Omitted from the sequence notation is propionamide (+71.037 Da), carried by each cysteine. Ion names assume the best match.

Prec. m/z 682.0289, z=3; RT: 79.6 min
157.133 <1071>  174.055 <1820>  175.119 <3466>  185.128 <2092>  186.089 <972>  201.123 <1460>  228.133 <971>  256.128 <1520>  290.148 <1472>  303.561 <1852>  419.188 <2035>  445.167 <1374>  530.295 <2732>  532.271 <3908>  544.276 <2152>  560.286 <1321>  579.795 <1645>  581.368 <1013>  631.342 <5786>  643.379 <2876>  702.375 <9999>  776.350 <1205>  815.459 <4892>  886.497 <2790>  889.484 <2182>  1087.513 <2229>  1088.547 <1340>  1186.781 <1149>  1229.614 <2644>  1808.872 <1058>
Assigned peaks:
int AL-CO	157.133
y1	175.119
int AL	185.128
int GQ	186.089
y2	290.148
y3	419.188
b5	530.295
y4	532.271
y5	631.342
b6	643.379
y6	702.375
y7	815.459
y8	886.497
b13	1229.614
Possible identities:
1. LPFTALGSGQDAAIAVLEDR [0.99]
Calculated monoisotopic mass: 2043.0637 Da | Mass error: +0.6 ppm | Explained intensity: 66% | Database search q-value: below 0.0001 | Measured neutral mass: 2043.065 Da | Residues whose order the peaks leave open: L1-A5, G7-A12

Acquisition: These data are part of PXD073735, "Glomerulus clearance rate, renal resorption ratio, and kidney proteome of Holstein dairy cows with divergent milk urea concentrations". The sample under study is from Bos taurus. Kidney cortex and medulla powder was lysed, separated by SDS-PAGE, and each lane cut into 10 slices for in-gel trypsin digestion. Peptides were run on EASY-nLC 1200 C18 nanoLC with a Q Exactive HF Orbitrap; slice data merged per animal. Recorded for this sample: strain: German Holstein; material: kidney cortex and medulla; medium: total mixed ration, 15% crude protein. The sample was digested using trypsin. Measurements were performed with Q Exactive HF as the instrument.